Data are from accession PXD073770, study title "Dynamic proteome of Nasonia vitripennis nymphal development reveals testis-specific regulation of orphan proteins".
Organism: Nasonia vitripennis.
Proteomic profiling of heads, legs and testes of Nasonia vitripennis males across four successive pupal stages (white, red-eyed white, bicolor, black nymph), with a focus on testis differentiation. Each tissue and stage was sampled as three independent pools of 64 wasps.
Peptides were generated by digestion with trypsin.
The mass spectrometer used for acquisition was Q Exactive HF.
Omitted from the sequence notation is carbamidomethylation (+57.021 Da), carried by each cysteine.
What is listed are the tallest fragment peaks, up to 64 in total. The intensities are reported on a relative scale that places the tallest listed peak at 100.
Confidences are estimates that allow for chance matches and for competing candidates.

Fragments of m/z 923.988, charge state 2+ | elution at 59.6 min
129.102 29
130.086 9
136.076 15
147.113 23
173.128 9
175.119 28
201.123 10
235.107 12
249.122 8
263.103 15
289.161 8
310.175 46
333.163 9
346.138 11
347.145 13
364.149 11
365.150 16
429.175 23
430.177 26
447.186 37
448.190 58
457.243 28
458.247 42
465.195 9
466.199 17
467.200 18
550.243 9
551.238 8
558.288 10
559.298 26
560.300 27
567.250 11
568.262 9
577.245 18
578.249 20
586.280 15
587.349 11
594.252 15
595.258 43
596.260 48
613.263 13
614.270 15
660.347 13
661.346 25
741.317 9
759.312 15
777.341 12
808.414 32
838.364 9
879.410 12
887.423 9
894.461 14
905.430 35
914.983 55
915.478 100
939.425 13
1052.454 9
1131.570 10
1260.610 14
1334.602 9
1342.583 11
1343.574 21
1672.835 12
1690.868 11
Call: RPYTSNLGLEEIGIER (0.90)
Modified residues: none
Elemental formula: C80H131N23O27
Theoretical neutral mass: 1845.9585 Da
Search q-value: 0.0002
Protein match: Dihydrolipoyl dehydrogenase (A0A7M7G3F1)
Protein's organism: Nasonia vitripennis
Measured neutral mass: 1845.961 Da
Fragment ions: 175.119: y1; 587.349: y5; 1690.868: y15; 1131.570: b10; 1260.610: b11; 1672.835: b15; 457.243: y4-NH3; 914.983: precursor-H2O++; 915.478: precursor-NH3++; 136.076: immonium Y